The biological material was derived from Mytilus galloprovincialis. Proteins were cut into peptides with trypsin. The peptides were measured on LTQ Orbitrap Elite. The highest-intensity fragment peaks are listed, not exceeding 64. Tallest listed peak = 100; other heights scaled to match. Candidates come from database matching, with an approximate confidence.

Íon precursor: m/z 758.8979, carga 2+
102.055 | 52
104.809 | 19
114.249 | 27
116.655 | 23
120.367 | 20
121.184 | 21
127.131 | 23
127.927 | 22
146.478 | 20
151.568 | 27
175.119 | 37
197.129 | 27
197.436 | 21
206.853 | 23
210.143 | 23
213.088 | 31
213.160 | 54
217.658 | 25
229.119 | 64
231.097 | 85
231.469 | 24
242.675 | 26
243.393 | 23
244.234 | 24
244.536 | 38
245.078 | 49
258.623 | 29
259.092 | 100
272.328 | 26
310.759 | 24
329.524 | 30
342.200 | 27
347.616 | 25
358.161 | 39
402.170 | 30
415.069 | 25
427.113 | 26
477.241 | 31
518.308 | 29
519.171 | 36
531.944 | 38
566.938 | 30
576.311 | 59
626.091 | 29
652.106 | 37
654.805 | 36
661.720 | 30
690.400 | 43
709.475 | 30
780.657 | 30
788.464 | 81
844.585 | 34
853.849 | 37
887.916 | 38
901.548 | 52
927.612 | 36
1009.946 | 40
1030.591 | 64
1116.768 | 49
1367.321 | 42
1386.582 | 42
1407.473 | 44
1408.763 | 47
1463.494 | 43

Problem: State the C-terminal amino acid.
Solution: R (arginine).

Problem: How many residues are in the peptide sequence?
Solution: 14 amino acid residues.

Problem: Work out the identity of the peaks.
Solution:
102.055  a1
175.119  y1
231.097  a2
259.092  b2
342.200  int. EIV
358.161  int. EID
477.241  y5
576.311  y6
788.464  y8
901.548  y9
1030.591  y10

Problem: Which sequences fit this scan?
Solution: EEIDEIVLVGGSTR
ID confidence: very high, 99%

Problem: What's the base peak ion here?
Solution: It is b2 at m/z 259.092: the first 2 residues (EE), charge 1+.

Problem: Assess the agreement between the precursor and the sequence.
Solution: +2.1 ppm, based on a calculated m/z of 758.8963.

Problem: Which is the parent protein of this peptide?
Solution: Endoplasmic reticulum chaperone BIP (MGAL_10B043700, A0A8B6DZ82), residues 404 to 417 (other genes whose proteins hold it: 2).

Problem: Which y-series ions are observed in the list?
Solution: y1, y5, y6, y8, y9 and y10.